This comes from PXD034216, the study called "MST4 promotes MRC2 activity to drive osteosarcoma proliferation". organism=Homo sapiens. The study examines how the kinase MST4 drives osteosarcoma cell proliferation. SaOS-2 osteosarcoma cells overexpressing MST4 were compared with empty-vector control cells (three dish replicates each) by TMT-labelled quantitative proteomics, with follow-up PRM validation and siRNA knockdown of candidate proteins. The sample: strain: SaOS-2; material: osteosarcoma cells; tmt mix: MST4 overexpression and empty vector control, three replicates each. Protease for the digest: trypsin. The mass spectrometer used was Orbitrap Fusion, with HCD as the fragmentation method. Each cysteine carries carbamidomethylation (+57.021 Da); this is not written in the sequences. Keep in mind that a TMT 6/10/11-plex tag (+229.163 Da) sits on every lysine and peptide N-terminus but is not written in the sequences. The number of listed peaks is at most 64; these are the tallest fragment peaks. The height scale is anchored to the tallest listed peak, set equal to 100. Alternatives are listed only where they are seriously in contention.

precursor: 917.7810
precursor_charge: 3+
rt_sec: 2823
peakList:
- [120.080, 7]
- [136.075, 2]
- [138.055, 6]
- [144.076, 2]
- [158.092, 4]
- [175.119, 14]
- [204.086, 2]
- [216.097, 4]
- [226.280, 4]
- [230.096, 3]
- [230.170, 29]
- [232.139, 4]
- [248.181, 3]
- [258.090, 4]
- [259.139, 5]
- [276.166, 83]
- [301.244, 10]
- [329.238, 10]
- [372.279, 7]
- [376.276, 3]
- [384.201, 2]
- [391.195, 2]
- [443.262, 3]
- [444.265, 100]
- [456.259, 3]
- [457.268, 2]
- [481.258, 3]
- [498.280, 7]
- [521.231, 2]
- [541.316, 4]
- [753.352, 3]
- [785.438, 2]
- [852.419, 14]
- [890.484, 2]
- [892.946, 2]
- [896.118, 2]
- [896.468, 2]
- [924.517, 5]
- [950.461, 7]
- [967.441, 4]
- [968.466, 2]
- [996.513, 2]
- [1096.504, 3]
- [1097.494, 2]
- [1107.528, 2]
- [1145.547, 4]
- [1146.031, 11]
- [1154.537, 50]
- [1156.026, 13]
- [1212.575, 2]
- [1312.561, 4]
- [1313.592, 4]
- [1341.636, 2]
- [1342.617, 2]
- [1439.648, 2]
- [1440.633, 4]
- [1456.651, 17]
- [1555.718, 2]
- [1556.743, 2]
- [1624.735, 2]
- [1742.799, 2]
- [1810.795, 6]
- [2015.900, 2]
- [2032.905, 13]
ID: VDPPFRPCLQSEEDVSQFDTR
Confidence: 0.99
Other contenders: n/a
Elemental formula: C116[13C]4H184N31[15N]O40S; Theoretical neutral mass: 2750.3173 Da; Matched intensity: 76%; Bond coverage: 15 of 20; From protein: Ribosomal protein S6 kinase beta-2 (RPS6KB2, Q9UBS0); Protein positions: 341-361; Species: Homo sapiens; Order not shown by the fragments: P4-F5, P7-L9, S11-E12, S16-Q17
Labelled peaks: 120.08 is F immonium, 158.09 is y1-NH3, 175.12 is y1, 216.10 is internal QS, 230.10 is internal PC-CO, 230.17 is whole tag, 258.09 is internal PC, 259.14 is y2-NH3, 276.17 is y2, 301.24 is a1, 329.24 is b1, 391.20 is y3, 444.27 is b2, 498.28 is internal PPFR, 521.23 is y4-NH3, 541.32 is b3, 753.35 is y6, 785.44 is b5, 852.42 is y7, 892.95 is b13^2, 924.52 is b6-NH3, 950.46 is b14^2, 967.44 is y8, 1096.50 is y9, 1097.49 is y18-NH3^2, 1107.53 is b17^2, 1146.03 is y19-NH3^2, 1154.54 is y19^2, 1312.56 is y11, 1440.63 is y12, 1810.80 is y15